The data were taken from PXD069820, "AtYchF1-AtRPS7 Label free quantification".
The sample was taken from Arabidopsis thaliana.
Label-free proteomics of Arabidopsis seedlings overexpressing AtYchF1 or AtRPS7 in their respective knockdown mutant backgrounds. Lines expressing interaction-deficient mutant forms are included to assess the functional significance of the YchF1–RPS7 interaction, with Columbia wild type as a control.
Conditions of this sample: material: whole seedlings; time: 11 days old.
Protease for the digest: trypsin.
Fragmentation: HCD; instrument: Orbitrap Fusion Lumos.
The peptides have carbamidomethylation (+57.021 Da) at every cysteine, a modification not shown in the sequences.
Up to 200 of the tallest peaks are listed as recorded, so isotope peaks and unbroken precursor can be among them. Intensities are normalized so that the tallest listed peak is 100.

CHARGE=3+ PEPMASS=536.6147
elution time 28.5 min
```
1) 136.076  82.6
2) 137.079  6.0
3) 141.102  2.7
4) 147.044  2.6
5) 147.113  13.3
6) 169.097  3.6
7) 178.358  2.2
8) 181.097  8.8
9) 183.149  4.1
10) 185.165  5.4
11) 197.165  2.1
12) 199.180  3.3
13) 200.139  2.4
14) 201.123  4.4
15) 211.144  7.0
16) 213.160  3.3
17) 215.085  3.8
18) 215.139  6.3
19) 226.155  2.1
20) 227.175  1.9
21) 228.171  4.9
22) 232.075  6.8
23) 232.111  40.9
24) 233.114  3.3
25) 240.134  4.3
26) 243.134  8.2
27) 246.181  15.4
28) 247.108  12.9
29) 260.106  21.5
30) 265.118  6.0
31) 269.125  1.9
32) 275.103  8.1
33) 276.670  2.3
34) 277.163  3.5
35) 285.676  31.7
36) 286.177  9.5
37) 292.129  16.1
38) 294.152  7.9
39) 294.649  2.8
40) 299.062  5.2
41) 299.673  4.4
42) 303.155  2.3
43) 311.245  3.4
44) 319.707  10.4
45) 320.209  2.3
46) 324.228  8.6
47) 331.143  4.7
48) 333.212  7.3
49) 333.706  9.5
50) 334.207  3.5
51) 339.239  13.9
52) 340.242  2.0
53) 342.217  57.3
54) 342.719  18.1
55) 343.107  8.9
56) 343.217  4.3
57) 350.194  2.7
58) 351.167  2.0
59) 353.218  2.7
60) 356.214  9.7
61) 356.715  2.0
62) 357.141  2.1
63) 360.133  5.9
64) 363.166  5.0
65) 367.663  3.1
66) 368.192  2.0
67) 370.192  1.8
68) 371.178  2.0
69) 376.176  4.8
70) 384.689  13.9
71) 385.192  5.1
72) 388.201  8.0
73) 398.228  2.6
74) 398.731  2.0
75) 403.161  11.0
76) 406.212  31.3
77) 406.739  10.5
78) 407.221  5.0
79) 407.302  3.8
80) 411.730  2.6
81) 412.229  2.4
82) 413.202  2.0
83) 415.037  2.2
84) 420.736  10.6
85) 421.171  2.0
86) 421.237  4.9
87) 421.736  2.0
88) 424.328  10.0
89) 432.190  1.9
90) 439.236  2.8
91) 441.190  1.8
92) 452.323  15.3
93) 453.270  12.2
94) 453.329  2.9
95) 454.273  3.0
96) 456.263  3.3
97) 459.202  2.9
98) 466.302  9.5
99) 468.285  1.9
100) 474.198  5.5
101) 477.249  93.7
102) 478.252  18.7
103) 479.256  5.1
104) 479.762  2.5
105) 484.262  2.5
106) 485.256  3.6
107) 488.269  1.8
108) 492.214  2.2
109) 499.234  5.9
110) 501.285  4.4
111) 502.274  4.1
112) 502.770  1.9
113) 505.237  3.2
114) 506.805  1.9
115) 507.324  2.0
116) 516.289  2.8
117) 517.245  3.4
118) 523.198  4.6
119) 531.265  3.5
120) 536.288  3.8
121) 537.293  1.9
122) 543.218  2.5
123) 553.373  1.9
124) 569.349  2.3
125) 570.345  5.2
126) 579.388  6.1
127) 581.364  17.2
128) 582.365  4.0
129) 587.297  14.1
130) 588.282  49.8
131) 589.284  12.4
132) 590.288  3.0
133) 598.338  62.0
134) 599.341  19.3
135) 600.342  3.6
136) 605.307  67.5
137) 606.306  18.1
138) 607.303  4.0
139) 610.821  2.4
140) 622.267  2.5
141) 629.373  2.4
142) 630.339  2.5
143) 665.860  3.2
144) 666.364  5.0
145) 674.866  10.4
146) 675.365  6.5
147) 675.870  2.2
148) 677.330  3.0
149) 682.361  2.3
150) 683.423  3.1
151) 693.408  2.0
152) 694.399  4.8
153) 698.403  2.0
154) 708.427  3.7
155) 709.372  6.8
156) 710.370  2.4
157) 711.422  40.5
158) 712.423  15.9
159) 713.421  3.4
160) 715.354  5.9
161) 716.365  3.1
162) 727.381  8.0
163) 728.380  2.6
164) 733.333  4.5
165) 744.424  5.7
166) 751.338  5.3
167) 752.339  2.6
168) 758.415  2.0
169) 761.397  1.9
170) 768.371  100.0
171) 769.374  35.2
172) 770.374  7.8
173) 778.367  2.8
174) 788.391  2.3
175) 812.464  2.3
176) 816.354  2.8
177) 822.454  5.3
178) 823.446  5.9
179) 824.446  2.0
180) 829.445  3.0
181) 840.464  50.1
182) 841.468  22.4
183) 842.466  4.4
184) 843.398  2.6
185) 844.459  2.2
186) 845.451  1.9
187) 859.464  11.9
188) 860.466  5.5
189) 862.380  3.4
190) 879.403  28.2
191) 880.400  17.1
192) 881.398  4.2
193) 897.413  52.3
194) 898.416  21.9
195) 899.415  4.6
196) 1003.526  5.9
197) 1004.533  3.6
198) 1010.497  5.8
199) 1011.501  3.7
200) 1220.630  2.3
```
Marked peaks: y1 +K at 147.11; y2 +V at 246.18; y3 +C at 406.21; y4 +A at 477.25; y5 +Q at 605.31; y5++ at 303.16; y6 +Y at 768.37; y6++ at 384.69; y7 +E at 897.41; y8 +L at 1010.50; y10 +PL at 1220.63; y10++ at 610.82; y11++ +K at 674.87; b2 +CV at 260.11; b3 +K at 388.20; b4 +P at 485.26; b4++ at 243.13; b5 +L at 598.34; b5++ at 299.67; b6 +L at 711.42; b6++ at 356.21; b7 +E at 840.46; b7++ at 420.74; b8 +Y at 1003.53; y2-H2O at 228.17; y5-NH3 at 588.28; y6-NH3 at 751.34; y6-NH3++ at 376.18; y7-H2O at 879.40; y11-H2O++ at 665.86; b3-H2O at 370.19; b3-NH3 at 371.18; b6-H2O at 693.41; b6-NH3 at 694.40; b7-H2O at 822.45; b7-NH3 at 823.45; b7-H2O++ at 411.73; a2 at 232.11; a5 at 570.35; a6 at 683.42; a7 at 812.46; internal-PL-CO at 183.15; internal-LL-CO at 199.18; internal-PL at 211.14; internal-KP at 226.16; internal-LL at 227.18; internal-AC at 232.08; internal-YQ at 292.13; internal-PLL at 324.23; internal-ACV at 331.14; internal-KPL at 339.24; internal-QAC at 360.13; internal-YQA at 363.17; internal-EYQ-H2O at 403.16; internal-EYQ at 421.17; internal-KPLL at 452.32; internal-PLLE at 453.27; internal-QACV at 459.20; internal-YQAC at 523.20; immonium Y at 136.08; immonium Y M+1 at 137.08; a2 M+1 at 233.11; internal-KPL M+1 at 340.24; b6++ M+1 at 356.72; y6++ M+1 at 385.19; b7-H2O++ M+1 at 412.23; b7++ M+1 at 421.24; b7++ M+2 at 421.74; internal-KPLL M+1 at 453.33; internal-PLLE M+1 at 454.27; y4 M+1 at 478.25; y4 M+2 at 479.26; y5-NH3 M+1 at 589.28; y5-NH3 M+2 at 590.29; b5 M+1 at 599.34; b5 M+2 at 600.34; y5 M+1 at 606.31; y11-H2O++ M+1 at 666.36; y11++ M+1 at 675.37; y11++ M+2 at 675.87; b6 M+1 at 712.42; b6 M+2 at 713.42; y6-NH3 M+1 at 752.34; y6 M+1 at 769.37; y6 M+2 at 770.37; b7-NH3 M+1 at 824.45; b7 M+1 at 841.47; b7 M+2 at 842.47; y7-H2O M+1 at 880.40; y7-H2O M+2 at 881.40; y7 M+1 at 898.42; y7 M+2 at 899.42; b8 M+1 at 1004.53; y8 M+1 at 1011.50
Possible peptides:
1. CVKPLLEYQACVK (confidence 99%)
Molecular formula: C71H118N18O20S2 | Theoretical neutral mass: 1606.8211 Da | Bond coverage: 11 of 12